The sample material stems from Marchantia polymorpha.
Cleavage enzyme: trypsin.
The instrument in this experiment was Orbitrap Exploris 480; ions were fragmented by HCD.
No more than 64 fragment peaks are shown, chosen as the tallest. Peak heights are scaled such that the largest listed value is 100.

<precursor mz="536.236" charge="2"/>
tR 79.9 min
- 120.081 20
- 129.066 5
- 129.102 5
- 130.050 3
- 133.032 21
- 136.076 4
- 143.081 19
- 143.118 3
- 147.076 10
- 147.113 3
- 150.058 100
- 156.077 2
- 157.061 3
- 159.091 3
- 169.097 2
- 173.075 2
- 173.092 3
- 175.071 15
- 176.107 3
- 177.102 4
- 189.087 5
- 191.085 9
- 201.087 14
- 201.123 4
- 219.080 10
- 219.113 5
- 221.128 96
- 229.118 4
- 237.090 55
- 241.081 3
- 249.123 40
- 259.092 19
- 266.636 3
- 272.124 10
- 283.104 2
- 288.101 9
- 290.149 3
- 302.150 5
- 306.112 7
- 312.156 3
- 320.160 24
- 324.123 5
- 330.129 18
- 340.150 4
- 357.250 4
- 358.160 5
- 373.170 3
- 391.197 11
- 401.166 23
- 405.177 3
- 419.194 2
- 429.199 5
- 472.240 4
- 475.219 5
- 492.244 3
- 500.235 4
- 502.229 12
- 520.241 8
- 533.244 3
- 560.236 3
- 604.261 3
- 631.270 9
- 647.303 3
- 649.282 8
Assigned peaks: 150.058 is y1 +M | 237.090 is y2 +S | 324.123 is y3 +S | 249.123 is b2 +TF | 320.160 is b3 +A | 391.197 is b4 +A | 520.241 is b5 +E | 649.282 is b6 +E | 219.080 is y2-H2O | 306.112 is y3-H2O | 405.177 is y4-H2O | 302.150 is b3-H2O | 502.229 is b5-H2O | 631.270 is b6-H2O | 221.128 is a2 | 492.244 is a5 | 143.081 is int(AA) | 147.076 is int(SS-CO) | 157.061 is int(SS-H2O) | 173.092 is int(AE-CO) | 175.071 is int(SS) | 201.087 is int(AE) | 201.123 is int(EV-CO) | 219.113 is int(FA) | 229.118 is int(EV) | 241.081 is int(EE-H2O) | 259.092 is int(EE) | 272.124 is int(AAE) | 290.149 is int(FAA) | 330.129 is int(AEE) | 340.150 is int(EEV-H2O) | 358.160 is int(EEV) | 401.166 is int(AAEE) | 419.194 is int(FAAE) | 429.199 is int(AEEV) | 120.081 is immonium F
Best candidate: TFAAEEVSSM (99%)
PTMs: none | Explained intensity: 83% | Bond coverage: 8 of 9 | Taxon: Marchantia polymorpha | Stretches of unproven order: T1-F2